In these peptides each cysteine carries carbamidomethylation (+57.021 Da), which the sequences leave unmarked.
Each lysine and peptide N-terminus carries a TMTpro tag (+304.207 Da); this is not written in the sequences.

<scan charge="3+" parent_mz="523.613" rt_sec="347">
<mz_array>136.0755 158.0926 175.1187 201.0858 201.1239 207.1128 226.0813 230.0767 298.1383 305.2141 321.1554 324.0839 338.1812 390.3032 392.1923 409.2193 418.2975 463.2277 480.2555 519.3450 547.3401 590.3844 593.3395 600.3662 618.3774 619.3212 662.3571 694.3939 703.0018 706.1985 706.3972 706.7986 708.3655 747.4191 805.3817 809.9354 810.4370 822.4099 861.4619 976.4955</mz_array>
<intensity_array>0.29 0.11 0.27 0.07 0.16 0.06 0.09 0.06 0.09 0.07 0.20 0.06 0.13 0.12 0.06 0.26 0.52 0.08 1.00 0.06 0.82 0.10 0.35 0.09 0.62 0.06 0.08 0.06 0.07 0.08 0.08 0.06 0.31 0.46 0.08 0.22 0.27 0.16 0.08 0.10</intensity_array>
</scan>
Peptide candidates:
#1 LEAENN[+0.9840]LAAYR (confidence 0.99)
Calculated monoisotopic mass: 1567.8167 Da
Intensity explained: 82%
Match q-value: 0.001
Precursor neutral mass: 1567.817 Da
Labelled peaks: 480.2555 y(4); 547.3401 b(2); 618.3774 b(3); 418.2975 b(1); 747.4191 b(4); 593.3395 y(5); 708.3655 y(6); 136.0755 imm(Y); 175.1187 y(1); 409.2193 y(3); 321.1554 y(2)-NH3; 822.4099 y(7); 338.1812 y(2); 390.3032 a(1); 158.0926 y(1)-NH3; 976.4955 b(6); 590.3844 a(3); 600.3662 b(3)-H2O; 861.4619 b(5); 463.2277 y(4)-NH3; 805.3817 y(7)-NH3; 305.2141 intact tag; 201.0858 int EA; 392.1923 y(3)-NH3; 519.3450 a(2); 230.0767 int NN[+0.9840]

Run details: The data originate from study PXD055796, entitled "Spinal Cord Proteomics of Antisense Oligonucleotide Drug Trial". Taxon: Homo sapiens. Sample details: run type: fraction series; material: spinal cord tissue; extract: high-pH reversed-phase peptide fraction; fraction: 49. For digestion, trypsin was used. The mass spectrometer used was Orbitrap Astral, with HCD as the fragmentation method.